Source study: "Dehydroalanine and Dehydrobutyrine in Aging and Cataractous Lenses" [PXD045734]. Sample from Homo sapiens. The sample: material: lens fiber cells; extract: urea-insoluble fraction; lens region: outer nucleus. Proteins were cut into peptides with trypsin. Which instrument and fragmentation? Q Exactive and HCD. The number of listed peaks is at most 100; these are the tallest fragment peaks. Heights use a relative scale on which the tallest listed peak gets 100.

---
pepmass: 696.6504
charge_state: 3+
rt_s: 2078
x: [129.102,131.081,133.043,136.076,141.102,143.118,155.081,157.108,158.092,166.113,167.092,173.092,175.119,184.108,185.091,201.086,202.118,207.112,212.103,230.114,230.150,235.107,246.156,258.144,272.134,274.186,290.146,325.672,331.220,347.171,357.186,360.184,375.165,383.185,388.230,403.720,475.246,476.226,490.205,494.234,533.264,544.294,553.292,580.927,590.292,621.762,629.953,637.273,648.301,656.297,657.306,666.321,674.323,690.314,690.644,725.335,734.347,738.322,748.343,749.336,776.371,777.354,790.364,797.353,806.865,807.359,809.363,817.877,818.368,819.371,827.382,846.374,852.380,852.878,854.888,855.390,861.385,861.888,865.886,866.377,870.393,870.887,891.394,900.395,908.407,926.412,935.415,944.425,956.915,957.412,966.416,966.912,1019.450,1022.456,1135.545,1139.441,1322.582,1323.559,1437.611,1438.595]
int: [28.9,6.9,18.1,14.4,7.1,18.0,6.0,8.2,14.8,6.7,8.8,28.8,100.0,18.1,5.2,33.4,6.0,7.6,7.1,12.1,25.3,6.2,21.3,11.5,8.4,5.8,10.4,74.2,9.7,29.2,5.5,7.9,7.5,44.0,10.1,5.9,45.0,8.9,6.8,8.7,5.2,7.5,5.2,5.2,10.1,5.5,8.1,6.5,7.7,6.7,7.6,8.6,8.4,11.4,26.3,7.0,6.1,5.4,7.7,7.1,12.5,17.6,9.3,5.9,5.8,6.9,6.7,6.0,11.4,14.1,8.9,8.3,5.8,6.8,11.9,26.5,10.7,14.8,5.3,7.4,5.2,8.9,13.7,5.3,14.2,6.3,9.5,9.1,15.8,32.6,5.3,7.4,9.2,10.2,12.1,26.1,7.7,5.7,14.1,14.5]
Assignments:
y1+ +R: 175.12
y2+ +D: 290.15
y4+ +GF: 494.23
y5++ +R: 325.67
y6++ +D: 383.19
y8++ +LA: 475.25
y11++ +C(cam)SN(deam): 656.30
y13++ +GE: 749.34
y15++ +FS: 866.38
y17++ +AE: 966.42
b3+ +RAE: 357.19
b6+ +FSG: 648.30
b7+ +E: 777.35
b10+ +C(cam)SN(deam): 1139.44
b12+ +LA: 1323.56
b13+ +D: 1438.60
b17++: 957.41
y1-H2O+: 157.11
y1-NH3+: 158.09
y2-H2O+: 272.13
y4-H2O+: 476.23
y6-NH3+: 748.34
y7-NH3+: 819.37
b16-NH3++: 891.39
p-H2O+++: 690.64
Imm-C(cam): 133.04
y17++ 13C: 966.91
Match: RAEFSGEC(cam)SN(deam)LADRGFDR
Conf.: 0.99
PTMs: carbamidomethylation on C8 and deamidation on N10; Formula: C85H130N28O32S; Calculated mass: 2086.9127 Da; Error: +8.0 ppm; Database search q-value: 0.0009; Taxon: Homo sapiens; Observed mass: 2086.929 Da